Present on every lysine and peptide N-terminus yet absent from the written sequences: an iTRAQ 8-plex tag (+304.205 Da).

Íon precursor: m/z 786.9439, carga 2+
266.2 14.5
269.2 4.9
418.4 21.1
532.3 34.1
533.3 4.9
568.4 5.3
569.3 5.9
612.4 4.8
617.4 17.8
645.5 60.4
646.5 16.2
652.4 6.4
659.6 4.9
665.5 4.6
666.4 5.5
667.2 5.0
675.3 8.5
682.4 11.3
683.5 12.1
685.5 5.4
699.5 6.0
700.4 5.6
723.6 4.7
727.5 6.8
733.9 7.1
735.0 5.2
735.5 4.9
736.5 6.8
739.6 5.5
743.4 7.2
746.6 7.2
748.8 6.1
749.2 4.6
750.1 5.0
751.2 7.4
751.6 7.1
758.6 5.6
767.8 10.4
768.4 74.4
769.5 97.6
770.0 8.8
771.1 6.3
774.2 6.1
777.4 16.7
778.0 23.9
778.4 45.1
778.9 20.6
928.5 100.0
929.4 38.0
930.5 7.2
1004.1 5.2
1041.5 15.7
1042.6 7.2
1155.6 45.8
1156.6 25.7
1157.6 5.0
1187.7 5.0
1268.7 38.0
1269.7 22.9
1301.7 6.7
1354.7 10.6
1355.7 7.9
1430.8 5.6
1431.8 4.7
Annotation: 418.4 is b1; 532.3 is b2; 533.3 is b2 13C; 617.4 is a3; 645.5 is b3; 646.5 is b3 13C; 682.4 is y6-H2O; 683.5 is y6-NH3; 778.4 is precursor-H2O++; 928.5 is y8; 929.4 is y8 13C; 1041.5 is y9; 1042.6 is y9 13C; 1155.6 is y10; 1156.6 is y10 13C; 1187.7 is b8; 1301.7 is b9
Call: LNIPMSQVNPR
Probability: 0.98
Modifications: only the fixed ones; Formula: C61[13C]7H117N20[15N]O19S; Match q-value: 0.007; Protein match: Sodium/potassium-transporting ATPase subunit alpha-2 (ATP1A2, P50993); Protein positions: 645-655; Residues the ladder does not order: P4-V8, P10-R11

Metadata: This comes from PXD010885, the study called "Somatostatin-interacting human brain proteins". Taxon: Homo sapiens. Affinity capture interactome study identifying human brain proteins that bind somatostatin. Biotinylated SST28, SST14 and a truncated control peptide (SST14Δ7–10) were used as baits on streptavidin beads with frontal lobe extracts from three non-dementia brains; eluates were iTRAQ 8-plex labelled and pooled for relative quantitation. Sample details: material: brain frontal lobe extract; clinical group: non-dementia postmortem; extract: streptavidin affinity capture eluate with biotinylated somatostatin peptide baits; mixed baits: SST28, SST14, SST14Δ7–10 control. Protease for the digest: trypsin. Instrument: Orbitrap Fusion ETD; fragmentation: CID. Fragments were measured at unit resolution, so match them within 0.5 m/z.